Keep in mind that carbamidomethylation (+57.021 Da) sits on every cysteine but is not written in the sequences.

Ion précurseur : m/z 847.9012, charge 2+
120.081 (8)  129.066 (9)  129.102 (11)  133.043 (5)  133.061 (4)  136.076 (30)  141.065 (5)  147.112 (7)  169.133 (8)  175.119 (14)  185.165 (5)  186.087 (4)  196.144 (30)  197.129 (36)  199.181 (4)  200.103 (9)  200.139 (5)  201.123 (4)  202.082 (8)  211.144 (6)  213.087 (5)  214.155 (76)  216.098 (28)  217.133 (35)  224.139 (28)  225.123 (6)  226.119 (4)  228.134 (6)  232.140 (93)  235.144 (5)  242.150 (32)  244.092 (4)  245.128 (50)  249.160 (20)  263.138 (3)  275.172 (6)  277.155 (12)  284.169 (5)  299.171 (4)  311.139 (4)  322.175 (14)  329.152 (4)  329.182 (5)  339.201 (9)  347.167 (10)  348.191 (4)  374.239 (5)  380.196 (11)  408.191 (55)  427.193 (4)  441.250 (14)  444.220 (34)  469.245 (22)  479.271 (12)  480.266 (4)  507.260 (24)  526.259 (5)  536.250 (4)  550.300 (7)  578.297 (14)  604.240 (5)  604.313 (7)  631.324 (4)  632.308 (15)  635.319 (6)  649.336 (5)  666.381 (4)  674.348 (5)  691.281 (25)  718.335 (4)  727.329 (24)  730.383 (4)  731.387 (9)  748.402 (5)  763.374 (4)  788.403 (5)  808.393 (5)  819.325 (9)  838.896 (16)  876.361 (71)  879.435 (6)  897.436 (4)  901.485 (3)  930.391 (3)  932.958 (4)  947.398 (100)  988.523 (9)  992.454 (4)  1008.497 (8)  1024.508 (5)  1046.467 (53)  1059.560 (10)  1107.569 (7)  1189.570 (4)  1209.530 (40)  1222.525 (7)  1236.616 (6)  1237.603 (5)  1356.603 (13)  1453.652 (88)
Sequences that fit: {"QLPFYVAGQSCPN[Deamidated]GR": "99%"}
Molecular formula: C74H111N21O23S
Calculated monoisotopic mass: 1693.7882 Da
Mass error: -0.2 ppm
Backbone bonds with an ion: 11 of 14
Order taken from the database: Q1-L2, G8-Q9, S10-C11
Fragment ions:
175.119  y1
232.140  y2
347.167  y3
444.220  y4
691.281  y6
876.361  y8
947.398  y9
1046.467  y10
1209.530  y11
1356.603  y12
1453.652  y13
727.329  y13++
242.150  b2
339.201  b3
649.336  b5
748.402  b6
427.193  y4-NH3
224.139  b2-H2O
225.123  b2-NH3
322.175  b3-NH3
469.245  b4-NH3
631.324  b5-H2O
632.308  b5-NH3
214.155  a2
838.896  p-H2O++
129.066  internal AG
186.087  internal GQ
211.144  internal LP
213.087  internal PN[Deamidated]
216.098  internal QS
217.133  internal PF-CO
228.134  internal VAG
235.144  internal YV-CO
245.128  internal PF
263.138  internal YV
311.139  internal FY
408.191  internal PFY
507.260  internal PFYV
578.297  internal PFYVA
635.319  internal PFYVAG
120.081  imm(F)
133.043  imm(C(cam))
136.076  imm(Y)

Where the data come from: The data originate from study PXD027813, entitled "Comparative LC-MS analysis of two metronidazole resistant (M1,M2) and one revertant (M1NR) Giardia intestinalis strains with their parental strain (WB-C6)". The sample is from Giardia lamblia ATCC 50803. Proteolytic enzyme: trypsin. MS2 spectra: HCD, acquired on Q Exactive Plus.